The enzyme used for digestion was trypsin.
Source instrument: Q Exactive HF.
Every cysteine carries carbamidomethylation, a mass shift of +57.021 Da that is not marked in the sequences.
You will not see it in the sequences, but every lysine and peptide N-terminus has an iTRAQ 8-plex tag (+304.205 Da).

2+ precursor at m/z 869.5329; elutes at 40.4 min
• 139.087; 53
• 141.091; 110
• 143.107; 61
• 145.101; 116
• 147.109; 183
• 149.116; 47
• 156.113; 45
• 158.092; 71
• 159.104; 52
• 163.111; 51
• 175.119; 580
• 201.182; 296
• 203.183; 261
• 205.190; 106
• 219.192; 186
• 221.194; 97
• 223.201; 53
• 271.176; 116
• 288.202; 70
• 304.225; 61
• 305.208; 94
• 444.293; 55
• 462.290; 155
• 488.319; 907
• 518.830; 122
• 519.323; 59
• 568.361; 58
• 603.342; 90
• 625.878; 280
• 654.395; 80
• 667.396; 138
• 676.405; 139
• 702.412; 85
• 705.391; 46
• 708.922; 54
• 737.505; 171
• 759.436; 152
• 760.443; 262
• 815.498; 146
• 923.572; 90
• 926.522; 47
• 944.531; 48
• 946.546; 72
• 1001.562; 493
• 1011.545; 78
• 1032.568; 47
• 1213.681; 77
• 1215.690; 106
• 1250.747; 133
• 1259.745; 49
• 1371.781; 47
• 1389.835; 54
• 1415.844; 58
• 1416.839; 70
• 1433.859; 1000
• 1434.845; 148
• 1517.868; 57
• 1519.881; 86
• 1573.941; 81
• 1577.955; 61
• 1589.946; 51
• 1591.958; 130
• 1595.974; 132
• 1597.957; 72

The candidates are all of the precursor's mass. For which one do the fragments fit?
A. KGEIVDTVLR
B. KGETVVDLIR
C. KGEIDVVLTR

Option A, KGEIVDTVLR. Tally of matched b and y ions: 14 for A, 7 for B and 10 for C.

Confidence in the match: 99%
Ion assignments:
| m/z | ion |
|---|---|
| 1433.859 | b8-NH3 |
| 488.319 | y4 |
| 175.119 | y1 |
| 1001.562 | y9 |
| 625.878 | b6²⁺ |
| 737.505 | b1 |
| 815.498 | y7 |
| 676.405 | b7²⁺ |
| 667.396 | b7-H2O²⁺ |
| 1250.747 | b6 |
| 271.176 | y2-NH3 |
| 923.572 | b3 |
| 603.342 | y5 |
| 702.412 | y6 |
| 158.092 | y1-NH3 |
| 288.202 | y2 |
| 568.361 | b5²⁺ |
| 944.531 | y8 |
| 926.522 | y8-H2O |